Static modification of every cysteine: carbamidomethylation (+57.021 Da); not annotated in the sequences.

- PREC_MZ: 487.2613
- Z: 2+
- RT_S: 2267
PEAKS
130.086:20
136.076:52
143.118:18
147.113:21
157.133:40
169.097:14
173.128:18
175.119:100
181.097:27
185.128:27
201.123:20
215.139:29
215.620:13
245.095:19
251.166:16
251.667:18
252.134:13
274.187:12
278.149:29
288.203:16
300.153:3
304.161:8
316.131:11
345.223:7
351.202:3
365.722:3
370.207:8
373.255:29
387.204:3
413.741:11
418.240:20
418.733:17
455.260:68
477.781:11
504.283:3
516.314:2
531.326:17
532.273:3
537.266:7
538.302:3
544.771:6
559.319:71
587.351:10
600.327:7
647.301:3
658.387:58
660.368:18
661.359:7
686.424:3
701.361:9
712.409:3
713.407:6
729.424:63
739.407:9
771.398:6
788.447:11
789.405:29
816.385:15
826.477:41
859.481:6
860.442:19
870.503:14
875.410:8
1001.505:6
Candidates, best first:
#1 M[Oxidation]PAVADVVR - very high
Formula: C41H72N12O13S; Calculated monoisotopic mass: 972.5063 Da; Mass error: +1.8 ppm; Explained intensity: 45%; Precursor neutral mass: 972.508 Da; Stretches of unproven order: A5-D6
Marked peaks:
175.12 → y1
274.19 → y2
373.26 → y3
559.32 → y5
658.39 → y6
729.42 → y7
826.48 → y8
413.74 → y8++
245.10 → b2
316.13 → b3
181.10 → b2-CH4SO
252.13 → b3-CH4SO
351.20 → b4-CH4SO
537.27 → b6-CH4SO
455.26 → parent-CH4SO++

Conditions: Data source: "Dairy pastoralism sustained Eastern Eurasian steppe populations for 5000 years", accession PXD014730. Experimental condition: organism: Homo sapiens (ancient); material: dental calculus; extract: demineralized, SP3 protein extraction. The peptides come from proteins digested with trypsin. The mass spectrometer was Q Exactive.